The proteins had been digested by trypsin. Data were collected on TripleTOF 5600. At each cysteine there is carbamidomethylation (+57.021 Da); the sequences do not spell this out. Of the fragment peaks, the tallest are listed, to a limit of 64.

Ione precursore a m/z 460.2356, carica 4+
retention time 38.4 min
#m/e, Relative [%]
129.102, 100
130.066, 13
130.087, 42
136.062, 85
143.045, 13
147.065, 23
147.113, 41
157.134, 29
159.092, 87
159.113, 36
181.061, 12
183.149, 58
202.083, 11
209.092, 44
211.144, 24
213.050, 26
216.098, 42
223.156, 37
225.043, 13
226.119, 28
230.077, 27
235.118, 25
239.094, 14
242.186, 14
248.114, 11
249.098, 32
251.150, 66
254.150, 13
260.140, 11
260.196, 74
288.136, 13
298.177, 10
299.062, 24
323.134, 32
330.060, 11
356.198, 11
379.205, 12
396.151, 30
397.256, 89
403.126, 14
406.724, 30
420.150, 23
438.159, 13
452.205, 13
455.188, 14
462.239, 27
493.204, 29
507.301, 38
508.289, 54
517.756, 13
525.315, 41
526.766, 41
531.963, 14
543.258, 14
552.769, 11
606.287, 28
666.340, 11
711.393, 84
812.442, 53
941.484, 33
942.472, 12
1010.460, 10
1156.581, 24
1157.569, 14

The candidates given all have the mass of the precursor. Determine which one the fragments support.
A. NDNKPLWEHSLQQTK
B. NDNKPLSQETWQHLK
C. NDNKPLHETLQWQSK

NDNKPLSQETWQHLK, labeled B. Looking at matched b and y ions, we get 3 for A, 11 for B and 3 for C.

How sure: 99%
Ion assignments:
129.102	y1-H2O
397.256	y3
159.092	immonium W
711.393	y5
260.196	y2
251.150	internal HL
183.149	internal PL-CO
508.289	y4-NH3
812.442	y6
130.087	y1-NH3
216.098	internal SQ
525.315	y4
147.113	y1
526.766	y8-NH3 2+
507.301	y4-H2O
223.156	internal HL-CO
941.484	y7
406.724	y6 2+
230.077	b2
462.239	y7-H2O 2+
213.050	b2-NH3
1156.581	y9
211.144	internal PL
455.188	b4-NH3
242.186	y2-H2O
452.205	internal WQH
288.136	internal TW
260.140	internal TW-CO
356.198	y5 2+
202.083	a2
298.177	internal PLS